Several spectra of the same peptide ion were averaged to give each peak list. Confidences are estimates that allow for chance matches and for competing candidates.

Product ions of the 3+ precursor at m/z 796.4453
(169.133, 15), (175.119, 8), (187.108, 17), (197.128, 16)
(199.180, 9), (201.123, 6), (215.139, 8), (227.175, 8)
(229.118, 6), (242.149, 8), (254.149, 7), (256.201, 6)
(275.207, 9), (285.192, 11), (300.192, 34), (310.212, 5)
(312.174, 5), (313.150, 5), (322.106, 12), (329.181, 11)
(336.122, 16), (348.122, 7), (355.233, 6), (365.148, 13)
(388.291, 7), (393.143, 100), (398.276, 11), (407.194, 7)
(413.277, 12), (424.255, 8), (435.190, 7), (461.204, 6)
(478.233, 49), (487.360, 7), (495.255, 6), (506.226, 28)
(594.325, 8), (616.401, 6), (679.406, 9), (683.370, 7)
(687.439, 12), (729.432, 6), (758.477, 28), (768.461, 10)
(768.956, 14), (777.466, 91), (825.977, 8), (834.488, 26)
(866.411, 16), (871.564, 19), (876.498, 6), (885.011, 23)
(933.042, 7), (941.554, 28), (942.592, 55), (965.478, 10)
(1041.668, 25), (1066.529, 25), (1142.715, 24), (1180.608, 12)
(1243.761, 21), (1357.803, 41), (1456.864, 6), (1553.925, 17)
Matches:
* AC[+47.9847]IGIITNPVNTTVAIAAEVLKK (confidence 0.99)
Molecular formula: C104H183N27O34S; Explained intensity: 80%; Bonds covered: 19 of 22; Protein: Malate dehydrogenase (mdh, P61889); Order not shown by the fragments: A1-I3
Marked peaks:
* 169.133 = internal PV-CO
* 197.128 = internal PV
* 199.180 = internal II-CO
* 201.123 = internal TV
* 215.139 = internal IT
* 227.175 = internal II
* 229.118 = internal EV
* 275.207 = y_2
* 300.192 = y_5-NH3++
* 313.150 = internal TNP
* 322.106 = internal C[+47.9847]IG
* 329.181 = internal ITN
* 336.122 = b_3
* 355.233 = internal VAIA
* 365.148 = a_4
* 388.291 = y_3
* 393.143 = b_4
* 435.190 = internal C[+47.9847]IGI
* 478.233 = a_5
* 487.360 = y_4
* 506.226 = b_5
* 616.401 = y_5
* 679.406 = y_13++
* 687.439 = y_6
* 758.477 = y_7
* 768.461 = y_15-H2O++
* 768.956 = y_15-NH3++
* 777.466 = y_15++
* 825.977 = y_16-NH3++
* 834.488 = y_16++
* 871.564 = y_8
* 876.498 = y_17-NH3++
* 885.011 = y_17++
* 933.042 = y_18-NH3++
* 941.554 = y_18++
* 942.592 = y_9
* 1041.668 = y_10
* 1142.715 = y_11
* 1243.761 = y_12
* 1357.803 = y_13
* 1456.864 = y_14
* 1553.925 = y_15

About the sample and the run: Source organism: Escherichia coli. MS2 fragmentation method: HCD.